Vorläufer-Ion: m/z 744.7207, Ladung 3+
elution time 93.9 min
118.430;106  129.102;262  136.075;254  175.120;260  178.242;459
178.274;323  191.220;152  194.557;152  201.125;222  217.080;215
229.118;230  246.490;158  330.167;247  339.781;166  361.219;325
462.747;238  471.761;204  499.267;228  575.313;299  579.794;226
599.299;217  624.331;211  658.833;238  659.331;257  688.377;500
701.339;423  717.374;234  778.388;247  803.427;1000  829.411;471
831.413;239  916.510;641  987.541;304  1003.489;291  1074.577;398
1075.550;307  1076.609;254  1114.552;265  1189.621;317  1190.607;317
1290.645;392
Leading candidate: NRIDSDKLTDSAIDIVDSVR (prob. 0.99)
Chemical formula: C92H158N28O36; Calculated monoisotopic mass: 2231.1394 Da; Mass error: +0.4 ppm; Intensity explained: 55%; Bond coverage: 11 of 19; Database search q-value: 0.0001; Residues whose order the peaks leave open: N1-D4, S5-K7, D14-I15, V16-D17, S18-V19
Fragment assignments:
- 803.427: y7
- 916.510: y8
- 829.411: b7
- 1074.577: y10
- 1290.645: y12
- 361.219: y3
- 1189.621: y11
- 987.541: y9
- 575.313: y5
- 175.120: y1
- 659.331: b12(2+) iso1
- 330.167: int LTD
- 462.747: b8-H2O(2+)
- 658.833: b12(2+)
- 229.118: int ID
- 499.267: b4
- 579.794: b10(2+)
- 201.125: int ID-CO
- 217.080: int TD
- 471.761: b8(2+)

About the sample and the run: Proteolysis was carried out with trypsin. The data were collected using HCD fragmentation.